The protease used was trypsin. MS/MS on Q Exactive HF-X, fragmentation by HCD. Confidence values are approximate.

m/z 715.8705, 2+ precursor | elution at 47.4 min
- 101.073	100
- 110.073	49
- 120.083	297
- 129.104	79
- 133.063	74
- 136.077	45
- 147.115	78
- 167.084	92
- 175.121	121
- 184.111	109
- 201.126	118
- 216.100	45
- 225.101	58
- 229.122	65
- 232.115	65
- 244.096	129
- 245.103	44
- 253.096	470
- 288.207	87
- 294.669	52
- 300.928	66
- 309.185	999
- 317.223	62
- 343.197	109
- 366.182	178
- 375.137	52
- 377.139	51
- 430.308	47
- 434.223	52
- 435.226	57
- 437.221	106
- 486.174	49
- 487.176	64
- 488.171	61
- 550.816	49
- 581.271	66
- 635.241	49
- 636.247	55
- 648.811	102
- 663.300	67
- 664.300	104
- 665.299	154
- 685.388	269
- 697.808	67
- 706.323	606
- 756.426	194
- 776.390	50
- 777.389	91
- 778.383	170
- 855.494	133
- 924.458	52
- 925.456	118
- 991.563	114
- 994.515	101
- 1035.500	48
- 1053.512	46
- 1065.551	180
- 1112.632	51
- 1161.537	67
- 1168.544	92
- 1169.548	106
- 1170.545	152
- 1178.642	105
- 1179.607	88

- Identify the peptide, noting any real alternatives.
  DHLAFC[Carbamidomethyl]QEIGLK
Confidence: 0.99

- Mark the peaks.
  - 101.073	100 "Q immonium"
- 110.073	49 "H immonium"
- 120.083	297 "F immonium"
- 129.104	79 "y1-H2O"
- 133.063	74 "?"
- 136.077	45 "?"
- 147.115	78 "y1"
- 167.084	92 "?"
- 175.121	121 "?"
- 184.111	109 "?"
- 201.126	118 "?"
- 216.100	45 "?"
- 225.101	58 "a2"
- 229.122	65 "?"
- 232.115	65 "?"
- 244.096	129 "?"
- 245.103	44 "?"
- 253.096	470 "b2"
- 288.207	87 "?"
- 294.669	52 "?"
- 300.928	66 "?"
- 309.185	999 "?"
- 317.223	62 "y3"
- 343.197	109 "?"
- 366.182	178 "b3"
- 375.137	52 "?"
- 377.139	51 "?"
- 430.308	47 "y4"
- 434.223	52 "?"
- 435.226	57 "?"
- 437.221	106 "b4"
- 486.174	49 "?"
- 487.176	64 "?"
- 488.171	61 "?"
- 550.816	49 "?"
- 581.271	66 "?"
- 635.241	49 "?"
- 636.247	55 "?"
- 648.811	102 "?"
- 663.300	67 "?"
- 664.300	104 "?"
- 665.299	154 "?"
- 685.388	269 "?"
- 697.808	67 "?"
- 706.323	606 "?"
- 756.426	194 "?"
- 776.390	50 "?"
- 777.389	91 "?"
- 778.383	170 "?"
- 855.494	133 "?"
- 924.458	52 "?"
- 925.456	118 "?"
- 991.563	114 "?"
- 994.515	101 "y8"
- 1035.500	48 "?"
- 1053.512	46 "?"
- 1065.551	180 "y9"
- 1112.632	51 "?"
- 1161.537	67 "?"
- 1168.544	92 "?"
- 1169.548	106 "?"
- 1170.545	152 "?"
- 1178.642	105 "y10"
- 1179.607	88 "?"
Probably co-isolated: DILGDHANQAGSLVAPHYLR, charge 3, m/z 716.38; its peaks: y1 175.121, b2 229.122, y2 288.207, y5 685.388, y6 756.426, y7 855.494, b10 1035.500, y10 1112.632